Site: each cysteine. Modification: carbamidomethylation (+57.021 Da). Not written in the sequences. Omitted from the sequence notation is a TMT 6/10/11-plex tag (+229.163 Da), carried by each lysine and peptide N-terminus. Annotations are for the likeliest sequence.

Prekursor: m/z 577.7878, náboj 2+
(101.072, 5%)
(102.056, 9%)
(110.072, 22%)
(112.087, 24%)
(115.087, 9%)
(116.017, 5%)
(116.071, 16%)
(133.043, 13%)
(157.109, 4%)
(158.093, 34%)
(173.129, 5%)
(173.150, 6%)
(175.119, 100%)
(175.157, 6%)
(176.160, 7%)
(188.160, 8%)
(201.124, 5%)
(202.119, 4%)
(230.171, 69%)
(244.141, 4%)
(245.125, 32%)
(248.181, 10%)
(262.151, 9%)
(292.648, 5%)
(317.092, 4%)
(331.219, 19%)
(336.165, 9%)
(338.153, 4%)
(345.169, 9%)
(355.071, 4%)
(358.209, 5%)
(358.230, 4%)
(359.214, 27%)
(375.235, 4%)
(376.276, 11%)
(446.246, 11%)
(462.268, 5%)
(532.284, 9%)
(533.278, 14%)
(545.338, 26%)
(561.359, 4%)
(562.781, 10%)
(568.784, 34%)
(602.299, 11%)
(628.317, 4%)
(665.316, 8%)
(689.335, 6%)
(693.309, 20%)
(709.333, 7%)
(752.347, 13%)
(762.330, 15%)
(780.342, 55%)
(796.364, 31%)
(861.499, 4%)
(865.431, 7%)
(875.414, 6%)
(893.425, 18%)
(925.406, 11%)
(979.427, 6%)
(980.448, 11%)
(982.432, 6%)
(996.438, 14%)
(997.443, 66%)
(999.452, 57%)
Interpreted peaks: 175.119 (y1), 262.151 (y2), 375.235 (y3), 462.268 (y4), 709.333 (y6), 796.364 (y7), 359.214 (b1), 446.246 (b2), 533.278 (b3), 693.309 (b4), 780.342 (b5), 893.425 (b6), 157.109 (y1-18), 158.093 (y1-17), 244.141 (y2-18), 245.125 (y2-17), 358.209 (y3-17), 762.330 (b5-18), 875.414 (b6-18), 331.219 (a1), 665.316 (a4), 752.347 (a5), 865.431 (a6), 568.784 (parent-18^2), 173.129 (internal SI-28), 201.124 (internal SI), 102.056 (E immonium), 112.087 (R-17 immonium), 133.043 (C(cam) immonium), 230.171 (whole tag)
Likeliest peptide: ESSCSISR [99%]
Molecular formula: C42[13C]4H80N13[15N]O18S | Mass error: +0.9 ppm | Cleavages seen: 7 of 7 | Species: Oreochromis niloticus | Measured neutral mass: 1153.561 Da | Stretches of unproven order: none

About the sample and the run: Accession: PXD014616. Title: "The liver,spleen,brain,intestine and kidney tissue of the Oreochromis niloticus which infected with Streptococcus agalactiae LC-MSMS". Taxonomy: Oreochromis niloticus niloticus. The proteins underwent trypsin digestion. Fragmentation by HCD; spectra measured on Q Exactive.